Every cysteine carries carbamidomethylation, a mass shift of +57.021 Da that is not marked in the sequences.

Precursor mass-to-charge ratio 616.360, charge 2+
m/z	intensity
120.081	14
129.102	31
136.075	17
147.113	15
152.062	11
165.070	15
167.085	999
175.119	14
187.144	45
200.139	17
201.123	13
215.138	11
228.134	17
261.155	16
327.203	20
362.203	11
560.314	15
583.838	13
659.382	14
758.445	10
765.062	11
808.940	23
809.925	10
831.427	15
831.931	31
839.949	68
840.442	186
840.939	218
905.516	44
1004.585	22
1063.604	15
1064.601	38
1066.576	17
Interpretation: NLVFVVGLSQR 0.90
Chemical formula: C56H94N16O15; Matched intensity: 9%; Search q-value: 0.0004; Measured neutral mass: 1230.705 Da
Peaks accounted for: 120.081 (imm(F)) | 175.119 (y1) | 200.139 (a2) | 228.134 (b2) | 327.203 (b3) | 560.314 (y5) | 659.382 (y6) | 758.445 (y7) | 905.516 (y8) | 1004.585 (y9)

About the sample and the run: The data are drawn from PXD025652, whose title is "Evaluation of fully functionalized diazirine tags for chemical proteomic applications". The sample comes from Homo sapiens. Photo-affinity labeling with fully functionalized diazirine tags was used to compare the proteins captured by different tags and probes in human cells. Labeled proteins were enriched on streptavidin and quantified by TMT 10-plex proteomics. Proteins were proteolysed with trypsin. Fragmentation by HCD; spectra measured on Orbitrap Fusion Lumos.